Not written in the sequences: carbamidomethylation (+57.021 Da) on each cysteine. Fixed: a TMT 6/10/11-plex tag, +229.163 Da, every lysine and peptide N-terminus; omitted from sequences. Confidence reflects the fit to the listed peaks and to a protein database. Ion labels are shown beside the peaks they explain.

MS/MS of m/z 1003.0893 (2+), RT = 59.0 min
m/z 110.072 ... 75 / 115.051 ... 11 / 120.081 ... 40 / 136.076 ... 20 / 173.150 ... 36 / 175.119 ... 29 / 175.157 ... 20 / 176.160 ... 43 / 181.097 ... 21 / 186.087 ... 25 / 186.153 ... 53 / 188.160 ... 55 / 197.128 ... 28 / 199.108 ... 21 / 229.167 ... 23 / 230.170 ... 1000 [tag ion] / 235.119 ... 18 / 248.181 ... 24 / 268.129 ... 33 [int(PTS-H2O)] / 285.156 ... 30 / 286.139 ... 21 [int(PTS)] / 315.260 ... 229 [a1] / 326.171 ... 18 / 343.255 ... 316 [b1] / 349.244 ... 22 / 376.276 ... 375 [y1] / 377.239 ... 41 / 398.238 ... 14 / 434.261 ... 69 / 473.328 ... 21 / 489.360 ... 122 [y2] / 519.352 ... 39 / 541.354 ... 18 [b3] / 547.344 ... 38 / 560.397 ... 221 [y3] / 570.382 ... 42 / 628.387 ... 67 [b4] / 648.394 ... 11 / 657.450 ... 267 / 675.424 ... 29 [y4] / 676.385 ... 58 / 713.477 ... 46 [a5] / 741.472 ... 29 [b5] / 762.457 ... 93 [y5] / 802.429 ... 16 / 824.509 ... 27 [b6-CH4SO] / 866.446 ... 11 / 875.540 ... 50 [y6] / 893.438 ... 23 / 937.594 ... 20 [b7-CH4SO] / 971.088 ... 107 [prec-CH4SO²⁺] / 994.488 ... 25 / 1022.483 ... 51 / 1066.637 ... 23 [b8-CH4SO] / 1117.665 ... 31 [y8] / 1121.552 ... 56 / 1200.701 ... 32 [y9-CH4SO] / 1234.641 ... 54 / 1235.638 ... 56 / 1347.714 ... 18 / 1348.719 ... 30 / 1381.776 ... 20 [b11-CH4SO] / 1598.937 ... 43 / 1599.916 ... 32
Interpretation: LPTSIM[+15.9949]LEISDALK (99%)
Modifications: oxidation on M6 | Monoisotopic mass: 2004.1583 Da | Share of listed intensity explained: 64% | Cleavages seen: 11 of 13 | Measured neutral mass: 2004.164 Da
Apparently also in the isolation window: FGLEGCEVLIPALK, charge 2, m/z 1002.58; its peaks: b2 434.261, b3 547.344, y4 657.450, b4 676.385, b6 893.438, b7 1022.483, b8 1121.552, b9 1234.641, b10 1347.714

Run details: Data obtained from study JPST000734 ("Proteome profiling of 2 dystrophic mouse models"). organism=Mus musculus. Sample conditions: strain: C57BL/6 background; material: tibialis anterior muscle; health: mixed: healthy and Duchenne muscular dystrophy models; time: 16 weeks of age; multiplexed genotypes: wild type, mdx, mdx52 (3 mice each); fraction: IEF fraction 45. The sample was digested using trypsin. The instrument in this experiment was Q Exactive; ions were fragmented by HCD.